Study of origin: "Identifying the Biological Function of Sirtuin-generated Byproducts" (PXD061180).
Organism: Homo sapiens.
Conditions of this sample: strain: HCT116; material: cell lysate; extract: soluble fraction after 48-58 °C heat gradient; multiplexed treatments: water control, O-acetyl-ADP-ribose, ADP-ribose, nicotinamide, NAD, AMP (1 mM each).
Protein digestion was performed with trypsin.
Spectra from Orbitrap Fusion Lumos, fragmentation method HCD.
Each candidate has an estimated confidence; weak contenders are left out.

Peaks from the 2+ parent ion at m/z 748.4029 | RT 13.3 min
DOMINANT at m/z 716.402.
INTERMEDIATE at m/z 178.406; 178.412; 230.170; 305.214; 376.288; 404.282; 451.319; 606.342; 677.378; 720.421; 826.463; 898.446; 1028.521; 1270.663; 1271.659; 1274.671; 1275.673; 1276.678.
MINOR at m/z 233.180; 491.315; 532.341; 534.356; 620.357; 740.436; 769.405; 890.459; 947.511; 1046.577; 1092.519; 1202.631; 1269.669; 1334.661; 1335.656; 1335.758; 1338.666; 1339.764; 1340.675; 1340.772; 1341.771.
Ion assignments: 451.32 -> y1+ +K(+304.21), 890.46 -> y4+ +YEM(+15.99), 1092.52 -> y6+ +SD, 404.28 -> b1+ +(+304.21)-V, 491.32 -> b2+ +S, 606.34 -> b3+ +D, 769.41 -> b4+ +Y, 898.45 -> b5+ +E, 534.36 -> y2-CH4SO+, 826.46 -> y4-CH4SO+, 1028.52 -> y6-CH4SO+, 376.29 -> a1+, 716.40 -> precursor-CH4SO++, 305.21 -> cleaved tag
Putative peptide: (+304.21)-VSDYEM(+15.99)K(+304.21)
Match confidence: 0.99
Calculated mass: 1494.7885 Da
Mass error: +1.8 ppm
Explained intensity: 49%
Backbone bonds with an ion: 6 of 6
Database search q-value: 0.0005
Precursor neutral mass: 1494.791 Da
Order not fixed by the main ion series: none